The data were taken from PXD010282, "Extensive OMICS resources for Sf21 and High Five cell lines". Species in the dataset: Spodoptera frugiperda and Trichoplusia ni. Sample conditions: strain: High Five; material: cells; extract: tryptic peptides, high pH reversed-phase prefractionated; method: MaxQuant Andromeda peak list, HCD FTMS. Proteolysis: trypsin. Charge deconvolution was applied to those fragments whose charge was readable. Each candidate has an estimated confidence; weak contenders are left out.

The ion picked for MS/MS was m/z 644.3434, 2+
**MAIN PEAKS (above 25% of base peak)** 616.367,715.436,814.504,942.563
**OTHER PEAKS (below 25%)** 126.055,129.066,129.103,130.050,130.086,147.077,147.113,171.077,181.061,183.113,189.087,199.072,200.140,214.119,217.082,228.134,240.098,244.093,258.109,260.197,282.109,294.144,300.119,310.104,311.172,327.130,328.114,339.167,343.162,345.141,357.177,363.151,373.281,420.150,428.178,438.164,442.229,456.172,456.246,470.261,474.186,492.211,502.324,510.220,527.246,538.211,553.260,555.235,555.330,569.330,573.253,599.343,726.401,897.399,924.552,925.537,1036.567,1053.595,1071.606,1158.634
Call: ESEQVVNELLK (prob. 0.99)
PTMs: none; Molecular formula: C55H94N14O21; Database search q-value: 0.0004; Measured neutral mass: 1286.672 Da; Termini: one end was not made by the enzyme
Identified fragments: y1-H2O at 129.10, y1-NH3 at 130.09, y1 at 147.11, a2 at 189.09, b2-H2O at 199.07, QV-CO internal at 200.14, VN internal at 214.12, b2 at 217.08, QV internal at 228.13, EQ-H2O internal at 240.10, NE internal at 244.09, EQ internal at 258.11, y2 at 260.20, SEQ-H2O internal at 327.13, b3-H2O at 328.11, EQV-H2O internal at 339.17, VNE internal at 343.16, SEQ internal at 345.14, EQV internal at 357.18, y3 at 373.28, VVNE internal at 442.23, b4-H2O at 456.17, EQVV internal at 456.25, NELL internal at 470.26, b4 at 474.19, y4 at 502.32, b5 at 573.25, y5-NH3 at 599.34, y5 at 616.37, y6 at 715.44, y7 at 814.50, b8-H2O at 897.40, y8-H2O at 924.55, y8-NH3 at 925.54, y8 at 942.56, y9-H2O at 1053.60, y9 at 1071.61, y10 at 1158.63